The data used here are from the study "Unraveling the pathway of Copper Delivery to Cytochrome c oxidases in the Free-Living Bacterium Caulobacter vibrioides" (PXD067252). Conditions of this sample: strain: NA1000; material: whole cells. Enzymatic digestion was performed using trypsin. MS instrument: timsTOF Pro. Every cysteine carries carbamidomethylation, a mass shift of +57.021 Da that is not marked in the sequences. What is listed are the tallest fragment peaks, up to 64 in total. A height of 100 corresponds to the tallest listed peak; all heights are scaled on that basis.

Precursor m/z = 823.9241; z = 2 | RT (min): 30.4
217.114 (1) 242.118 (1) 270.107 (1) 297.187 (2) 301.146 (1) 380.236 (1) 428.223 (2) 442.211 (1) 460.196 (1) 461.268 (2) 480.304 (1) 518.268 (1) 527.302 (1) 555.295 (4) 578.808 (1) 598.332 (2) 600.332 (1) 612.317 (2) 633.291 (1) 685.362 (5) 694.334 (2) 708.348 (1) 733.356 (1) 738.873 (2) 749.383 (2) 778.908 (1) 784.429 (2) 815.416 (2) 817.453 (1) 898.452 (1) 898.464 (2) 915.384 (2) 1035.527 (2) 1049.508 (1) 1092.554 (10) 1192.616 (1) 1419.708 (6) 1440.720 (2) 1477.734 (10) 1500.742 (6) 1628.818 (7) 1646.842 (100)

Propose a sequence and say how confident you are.
GIGPMVGHNVSHSNIK
Probability: 0.99

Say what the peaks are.
- y4, 461.268
- y9++, 518.268
- a6, 527.302
- b6, 555.295
- y5, 598.332
- b7, 612.317
- y6, 685.362
- b14++, 694.334
- y14++, 738.873
- b8, 749.383
- y7, 784.429
- precursor-NH3++, 815.416
- y8, 898.464
- y9, 1035.527
- b11, 1049.508
- y10, 1092.554
- y13, 1419.708
- b15, 1500.742
- precursor, 1646.842

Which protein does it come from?
Large ribosomal subunit protein bL28 (rpmB, B8H0R5), residues 9 to 24.

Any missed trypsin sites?
Zero missed sites.